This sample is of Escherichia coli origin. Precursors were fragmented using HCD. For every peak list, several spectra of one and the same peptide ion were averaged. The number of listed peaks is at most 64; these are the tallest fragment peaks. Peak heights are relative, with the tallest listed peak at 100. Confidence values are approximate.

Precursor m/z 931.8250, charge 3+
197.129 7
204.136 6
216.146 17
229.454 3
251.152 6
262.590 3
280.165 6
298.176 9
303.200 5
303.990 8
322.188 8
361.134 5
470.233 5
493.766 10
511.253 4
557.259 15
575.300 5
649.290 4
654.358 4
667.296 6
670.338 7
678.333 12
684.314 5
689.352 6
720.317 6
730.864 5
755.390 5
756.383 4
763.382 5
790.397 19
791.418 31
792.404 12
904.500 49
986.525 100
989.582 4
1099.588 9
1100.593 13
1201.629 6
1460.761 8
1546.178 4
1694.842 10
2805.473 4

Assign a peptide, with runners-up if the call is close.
{"LHAPAGMILPVTSGN(+0.98)YAIPVTNGSGAVGK": 0.99}

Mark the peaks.
197.13: int. PV
204.14: y2
251.15: b2
280.17: int. PVT-H2O
298.18: int. PVT
303.20: y3
322.19: b3
361.13: int. TSGN(+0.98)
470.23: int. PAGMI
493.77: y11 2+
557.26: int. PVTSGN(+0.98)
575.30: y7
678.33: b7
689.35: y8
730.86: b15 2+
790.40: y9
791.42: b8
904.50: b9
986.53: y11
1099.59: y12
1100.59: b11
1201.63: b12
1460.76: b15
1694.84: b17

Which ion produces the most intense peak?
m/z 986.525 is assigned as y11, that is, the last 11 residues (PVTNGSGAVGK), charge 1+.

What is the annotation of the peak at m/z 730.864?
The ion at m/z 730.864 is b15 2+, corresponding to the first 15 residues (LHAPAGMILPVTSGN), charge 2+.

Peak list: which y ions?
y2, y3, y7, y8, y9, y11 and y12.